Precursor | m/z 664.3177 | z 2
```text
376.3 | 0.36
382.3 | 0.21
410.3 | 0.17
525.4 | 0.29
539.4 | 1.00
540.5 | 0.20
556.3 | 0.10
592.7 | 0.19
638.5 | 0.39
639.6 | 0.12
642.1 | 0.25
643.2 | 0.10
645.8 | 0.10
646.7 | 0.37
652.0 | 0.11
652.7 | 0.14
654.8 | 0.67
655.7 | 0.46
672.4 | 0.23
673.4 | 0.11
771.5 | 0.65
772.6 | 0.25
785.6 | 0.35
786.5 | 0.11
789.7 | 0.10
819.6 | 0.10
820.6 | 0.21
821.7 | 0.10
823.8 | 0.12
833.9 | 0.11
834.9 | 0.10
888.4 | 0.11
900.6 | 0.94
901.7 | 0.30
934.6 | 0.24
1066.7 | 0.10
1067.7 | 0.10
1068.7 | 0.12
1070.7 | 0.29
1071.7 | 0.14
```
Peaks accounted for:
539.4: y_5
900.6: y_8
654.8: parent-H2O++
771.5: b_7-H2O
638.5: y_6
376.3: y_4
785.6: y_7
901.7: y_8 13C
525.4: b_5-H2O
1070.7: y_10
772.6: b_7-H2O 13C
934.6: b_8-H2O
672.4: b_6-H2O
540.5: y_5 13C
410.3: b_4-H2O
1071.7: y_10 13C
1068.7: a_10
639.6: y_6 13C
786.5: y_7 13C
789.7: b_7
ID: EQGIDFVYGSGR (0.99)
Intensity explained: 68%
Backbone bonds with an ion: 6 of 11
Source protein: RmlD-like substrate binding domain-containing protein (SELMODRAFT_184467, D8R443)
Precursor neutral mass: 1326.621 Da

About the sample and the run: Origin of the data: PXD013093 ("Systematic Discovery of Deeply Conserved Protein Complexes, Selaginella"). In terms of species, the sample is from Selaginella moellendorffii. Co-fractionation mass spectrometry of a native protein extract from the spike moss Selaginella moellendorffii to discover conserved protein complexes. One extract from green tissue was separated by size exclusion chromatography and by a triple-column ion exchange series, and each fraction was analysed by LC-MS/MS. Experimental condition: run type: fraction series; material: green tissue; extract: native protein extract, size exclusion chromatography; fraction: SEC fraction 26. The proteins had been digested by trypsin. Which instrument? Orbitrap Fusion Lumos. Fragment masses are of low resolution, good to about 0.5 m/z.